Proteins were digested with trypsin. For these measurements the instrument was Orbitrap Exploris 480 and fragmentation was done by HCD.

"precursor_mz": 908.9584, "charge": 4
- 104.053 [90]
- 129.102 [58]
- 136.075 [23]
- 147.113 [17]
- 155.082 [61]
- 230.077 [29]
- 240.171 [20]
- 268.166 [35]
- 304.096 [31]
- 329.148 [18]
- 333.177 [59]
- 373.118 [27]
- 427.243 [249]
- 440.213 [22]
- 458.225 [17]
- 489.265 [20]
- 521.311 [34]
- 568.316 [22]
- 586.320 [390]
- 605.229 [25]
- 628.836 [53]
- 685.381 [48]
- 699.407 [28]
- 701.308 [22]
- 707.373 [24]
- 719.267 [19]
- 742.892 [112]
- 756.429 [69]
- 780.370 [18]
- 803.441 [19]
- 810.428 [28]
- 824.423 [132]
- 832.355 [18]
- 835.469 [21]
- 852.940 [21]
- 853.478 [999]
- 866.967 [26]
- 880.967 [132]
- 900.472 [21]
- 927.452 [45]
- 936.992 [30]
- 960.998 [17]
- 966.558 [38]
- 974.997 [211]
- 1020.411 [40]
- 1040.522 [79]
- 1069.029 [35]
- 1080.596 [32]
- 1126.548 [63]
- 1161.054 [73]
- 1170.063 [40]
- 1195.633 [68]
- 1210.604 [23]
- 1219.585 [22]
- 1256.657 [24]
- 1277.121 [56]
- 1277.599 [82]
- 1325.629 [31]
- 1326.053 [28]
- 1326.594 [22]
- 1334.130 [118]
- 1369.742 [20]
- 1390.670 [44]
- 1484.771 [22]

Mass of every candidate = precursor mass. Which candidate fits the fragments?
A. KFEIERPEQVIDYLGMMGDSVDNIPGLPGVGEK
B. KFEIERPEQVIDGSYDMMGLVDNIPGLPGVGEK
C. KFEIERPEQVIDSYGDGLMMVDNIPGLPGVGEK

It's A: KFEIERPEQVIDYLGMMGDSVDNIPGLPGVGEK. b and y ion matches: 31 for A, 25 for B and 25 for C.

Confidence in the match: near certain, 99%
Annotation: 104.053 imm. M; 129.102 y1-H2O+; 136.075 imm. Y; 147.113 y1+; 155.082 internal PG; 230.077 internal DN; 268.166 internal IPG; 304.096 internal MGD; 329.148 internal VDN; 333.177 y3+; 427.243 y9++; 440.213 internal DNIP; 489.265 y5+; 521.311 internal PGLPGV; 568.316 y6-H2O+; 586.320 y6+; 628.836 b10++; 685.381 b11++; 699.407 y7+; 742.892 b12++; 756.429 y8+; 780.370 b20+++; 803.441 b6+; 824.423 b13++; 835.469 y9-H2O+; 853.478 y9+; 880.967 b14++; 900.472 b15-H2O++; 927.452 b24+++; 966.558 y10+; 974.997 b16++; 1040.522 b17++; 1069.029 b18++; 1080.596 y11+; 1126.548 b19++; 1161.054 b20-H2O++; 1170.063 b20++; 1195.633 y12+; 1210.604 b21-H2O++; 1219.585 b21++; 1256.657 b10+; 1277.121 b22++; 1325.629 b23-NH3++; 1334.130 b23++; 1369.742 b11+; 1390.670 b24++; 1484.771 b12+